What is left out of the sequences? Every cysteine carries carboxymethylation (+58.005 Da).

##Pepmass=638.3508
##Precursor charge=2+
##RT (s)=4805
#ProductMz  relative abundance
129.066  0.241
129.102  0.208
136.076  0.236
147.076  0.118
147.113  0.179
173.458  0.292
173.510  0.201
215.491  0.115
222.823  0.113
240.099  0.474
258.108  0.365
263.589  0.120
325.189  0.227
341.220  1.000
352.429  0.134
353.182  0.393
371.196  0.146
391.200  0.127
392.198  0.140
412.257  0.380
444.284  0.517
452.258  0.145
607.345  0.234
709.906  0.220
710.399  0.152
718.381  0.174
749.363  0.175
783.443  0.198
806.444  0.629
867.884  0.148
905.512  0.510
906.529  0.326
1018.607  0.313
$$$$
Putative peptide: EQIVAQYPSLK [99%]
PTMs: none; Monoisotopic mass: 1274.6871 Da; Matched intensity: 66%; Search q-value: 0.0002; Species: Homo sapiens
Ion assignments: 341.22: int. QIV, 806.44: y7, 444.28: y4, 905.51: y8, 240.10: b2-18, 353.18: b3-18, 412.26: int. QIVA, 258.11: b2, 1018.61: y9, 136.08: Y immonium, 607.35: y5, 129.10: y1-18, 147.11: y1, 718.38: y6-17, 371.20: b3, 452.26: b4-18

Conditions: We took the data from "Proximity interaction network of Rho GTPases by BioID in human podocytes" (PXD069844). The material is from Homo sapiens. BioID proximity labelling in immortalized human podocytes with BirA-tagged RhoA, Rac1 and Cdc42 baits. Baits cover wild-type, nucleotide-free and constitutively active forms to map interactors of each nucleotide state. Experimental condition: material: immortalized podocytes, streptavidin pulldown; treatment: BioID bait Rac1; genotype: nucleotide-free mutant. Proteins were subjected to digestion with trypsin. Spectrometer: Orbitrap Fusion.